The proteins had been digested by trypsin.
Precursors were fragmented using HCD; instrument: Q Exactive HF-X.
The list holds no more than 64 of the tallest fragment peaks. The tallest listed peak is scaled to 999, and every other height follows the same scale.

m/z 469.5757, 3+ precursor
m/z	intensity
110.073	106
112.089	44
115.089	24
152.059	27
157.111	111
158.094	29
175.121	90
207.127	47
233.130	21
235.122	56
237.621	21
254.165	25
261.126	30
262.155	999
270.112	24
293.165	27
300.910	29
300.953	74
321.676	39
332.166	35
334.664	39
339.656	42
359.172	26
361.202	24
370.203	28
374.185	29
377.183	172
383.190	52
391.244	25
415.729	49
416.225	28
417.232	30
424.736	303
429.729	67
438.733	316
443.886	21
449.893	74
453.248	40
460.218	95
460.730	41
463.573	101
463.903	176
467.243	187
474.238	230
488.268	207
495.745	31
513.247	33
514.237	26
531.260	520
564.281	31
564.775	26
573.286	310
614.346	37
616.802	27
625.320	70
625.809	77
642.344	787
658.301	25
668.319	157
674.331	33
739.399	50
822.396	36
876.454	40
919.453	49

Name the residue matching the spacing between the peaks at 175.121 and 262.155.
The separation is 87.034, consistent with serine (S) at residue mass 87.032.

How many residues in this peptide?
Residues: 13.

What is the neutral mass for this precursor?
The m/z less the proton mass (1.00728), all multiplied by 3, is 1405.705 Da.

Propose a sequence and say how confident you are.
- RPYAPGPHGPN[Deamidated]SR | confident

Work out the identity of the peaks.
110.073 is immonium H; 112.089 is immonium R-NH3; 157.111 is y(1)-H2O+; 158.094 is y(1)-NH3+; 175.121 is y(1)+; 207.127 is int. PH-CO; 233.130 is int. PY-CO; 235.122 is int. PH; 237.621 is y(4)++; 254.165 is b(2)+; 261.126 is int. PY; 262.155 is y(2)+; 270.112 is int. GPN[Deamidated]; 293.165 is b(5)++; 321.676 is b(6)++; 332.166 is int. PYA; 334.664 is y(6)++; 359.172 is y(3)-H2O+; 370.203 is b(7)++; 374.185 is y(7)-H2O++; 377.183 is y(3)+; 383.190 is y(7)++; 417.232 is b(3)+; 429.729 is b(8)-H2O++; 438.733 is b(8)++; 463.573 is prec-H2O+++; 463.903 is prec-NH3+++; 467.243 is b(9)++; 474.238 is y(4)+; 488.268 is b(4)+; 495.745 is y(10)++; 513.247 is y(5)-H2O+; 514.237 is y(5)-NH3+; 531.260 is y(5)+; 564.281 is b(11)-H2O++; 564.775 is b(11)-NH3++; 573.286 is b(11)++; 614.346 is a(6)+; 616.802 is b(12)++; 625.320 is b(6)-NH3+; 625.809 is y(12)++; 642.344 is b(6)+; 668.319 is y(6)+; 739.399 is b(7)+; 822.396 is y(8)+; 876.454 is b(8)+; 919.453 is y(9)+

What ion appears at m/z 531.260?
m/z 531.260 represents y(5)+, namely the last 5 residues (GPNSR), charge 1+.

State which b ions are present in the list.
b2, b3, b4, b5, b6, b7, b8, b9, b11 and b12.